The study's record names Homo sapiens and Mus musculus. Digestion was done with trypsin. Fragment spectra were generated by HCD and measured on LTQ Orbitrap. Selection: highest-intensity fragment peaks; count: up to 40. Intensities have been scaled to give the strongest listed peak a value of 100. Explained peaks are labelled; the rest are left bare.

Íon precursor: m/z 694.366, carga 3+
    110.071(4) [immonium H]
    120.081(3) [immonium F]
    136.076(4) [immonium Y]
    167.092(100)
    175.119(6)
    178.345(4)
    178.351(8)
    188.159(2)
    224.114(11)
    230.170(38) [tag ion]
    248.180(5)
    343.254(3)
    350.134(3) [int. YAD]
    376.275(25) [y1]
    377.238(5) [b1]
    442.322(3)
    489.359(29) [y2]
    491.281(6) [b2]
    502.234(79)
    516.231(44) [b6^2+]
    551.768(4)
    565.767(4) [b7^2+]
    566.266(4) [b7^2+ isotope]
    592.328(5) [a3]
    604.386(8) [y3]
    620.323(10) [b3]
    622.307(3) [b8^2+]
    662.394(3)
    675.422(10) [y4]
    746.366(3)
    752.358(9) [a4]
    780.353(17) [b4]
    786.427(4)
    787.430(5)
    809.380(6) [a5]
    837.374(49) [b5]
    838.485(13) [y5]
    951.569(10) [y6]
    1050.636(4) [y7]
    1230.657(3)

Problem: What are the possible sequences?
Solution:
  (tmt)-FNEC(cam)GH(cam)VLYADIK(tmt) (prob. 0.90)

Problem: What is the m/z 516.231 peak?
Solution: The peak at m/z 516.231 is the ion b6^2+, which here means the first 6 residues (FNECGH), charge 2+.

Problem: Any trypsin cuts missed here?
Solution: None.

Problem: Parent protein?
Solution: Heterogeneous nuclear ribonucleoprotein M (HNRNPM, P52272, Homo sapiens), residues 673 to 685; number of other genes with the same peptide: 1.